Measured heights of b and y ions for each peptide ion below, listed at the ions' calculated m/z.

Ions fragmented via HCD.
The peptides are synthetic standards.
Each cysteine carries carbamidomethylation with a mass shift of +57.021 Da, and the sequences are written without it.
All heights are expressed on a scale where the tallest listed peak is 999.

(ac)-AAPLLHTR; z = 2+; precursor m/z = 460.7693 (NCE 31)
807.484:30 [y7],736.446:460 [y6],639.394:220 [y5],526.310:370 [y4],508.313:10 [b5],413.226:220 [y3],404.245:160 [y7^2],395.229:50 [b4]
368.727:999 [y6^2],320.200:50 [y5^2],282.145:80 [b3],276.167:60 [y2],263.658:20 [y4^2],185.092:60 [b2],175.119:40 [y1]

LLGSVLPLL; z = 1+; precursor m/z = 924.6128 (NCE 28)
793.518:40 [b8],680.434:70 [b7],583.381:230 [b6],470.297:859 [b5],455.323:500 [y4],371.229:130 [b4],342.239:999 [y3],284.197:70 [b3]
245.186:80 [y2],227.175:120 [b2]

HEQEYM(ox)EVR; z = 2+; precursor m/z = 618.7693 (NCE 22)
1099.472:380 [y8],1062.420:50 [b8],970.430:999 [y7],963.351:120 [b7],842.371:180 [y6],713.329:200 [y5],550.240:140 [y8^2],524.210:170 [b4]
395.167:70 [b3],274.187:140 [y2],267.109:989 [b2],175.119:130 [y1]

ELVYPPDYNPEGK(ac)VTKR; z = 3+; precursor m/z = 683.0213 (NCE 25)
902.965:90 [y15^2],853.431:310 [y14^2],771.899:999 [y13^2],723.373:110 [y12^2],617.333:10 [y10^2],505.266:20 [b4],342.202:100 [b3],243.134:110 [b2]

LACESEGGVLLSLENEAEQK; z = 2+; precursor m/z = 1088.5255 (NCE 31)
1831.892:30 [y17],1702.849:140 [y16],1615.817:120 [y15],1486.775:400 [y14],1429.753:170 [y13],1372.732:120 [y12],1273.663:729 [y11],1216.588:20 [b12]
1160.579:609 [y10],1129.556:40 [b11],1047.495:999 [y9],1016.472:130 [b10],996.465:20 [y18^2],960.463:300 [y8],903.388:210 [b9],847.379:410 [y7]
804.319:160 [b8],747.298:40 [b7],718.337:470 [y6],690.276:70 [b6],604.294:190 [y5],561.234:70 [b5],475.251:410 [y4],474.202:170 [b4]
404.214:170 [y3],345.159:450 [b3],275.171:220 [y2],185.128:160 [b2],147.113:80 [y1]